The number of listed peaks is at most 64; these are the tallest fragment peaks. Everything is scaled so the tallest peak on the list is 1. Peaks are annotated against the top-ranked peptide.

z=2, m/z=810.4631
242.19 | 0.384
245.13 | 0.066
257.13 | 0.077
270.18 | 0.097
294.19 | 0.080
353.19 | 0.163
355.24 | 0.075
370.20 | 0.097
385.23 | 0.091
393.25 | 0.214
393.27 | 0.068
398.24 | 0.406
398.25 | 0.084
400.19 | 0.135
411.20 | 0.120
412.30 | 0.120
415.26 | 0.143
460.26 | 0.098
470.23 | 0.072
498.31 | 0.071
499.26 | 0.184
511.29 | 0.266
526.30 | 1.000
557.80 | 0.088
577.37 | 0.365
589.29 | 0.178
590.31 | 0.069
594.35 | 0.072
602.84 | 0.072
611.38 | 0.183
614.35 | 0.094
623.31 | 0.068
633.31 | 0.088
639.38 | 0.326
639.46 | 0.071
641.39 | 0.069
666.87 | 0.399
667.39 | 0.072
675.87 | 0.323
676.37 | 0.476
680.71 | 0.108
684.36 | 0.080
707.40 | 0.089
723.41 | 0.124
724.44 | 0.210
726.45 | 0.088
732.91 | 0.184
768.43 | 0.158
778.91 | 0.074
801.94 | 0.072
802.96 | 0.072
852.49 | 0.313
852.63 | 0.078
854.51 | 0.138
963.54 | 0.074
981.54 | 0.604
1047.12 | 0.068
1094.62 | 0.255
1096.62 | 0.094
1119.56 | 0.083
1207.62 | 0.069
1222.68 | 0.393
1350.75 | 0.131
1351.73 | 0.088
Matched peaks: 242.19 a(2), 270.18 b(2), 393.25 y(3), 398.24 b(3), 526.30 b(4), 577.37 y(5), 602.84 y(11)-18^2, 639.38 b(5), 666.87 y(12)-18^2, 675.87 y(12)^2, 676.37 y(12)^2 13C, 723.41 y(13)-18^2, 724.44 y(6), 768.43 b(6), 801.94 parent-17^2, 852.49 y(8), 981.54 y(9), 1094.62 y(10), 1222.68 y(11), 1350.75 y(12)
Top hit: [+57.0215]-VIQQLEGAFALVFK
Estimated probability: 75%
Observed mass: 1618.912 Da

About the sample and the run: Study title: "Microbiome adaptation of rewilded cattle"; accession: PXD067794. In terms of species, the sample is from Bos taurus. Microbial cells washed off faeces with tert-butanol/Tween buffer, bead-beaten in SDS lysis buffer, cleaned by SDS-PAGE, in-gel trypsin digestion; nano-LC-MS/MS on a timsTOF Pro. Recorded for this sample: material: feces; setting: rewilded free-ranging herd, forest and coastal foraging; extract: microbial cell protein, in-gel tryptic digest. Digestion: trypsin. Data acquired on timsTOF Pro.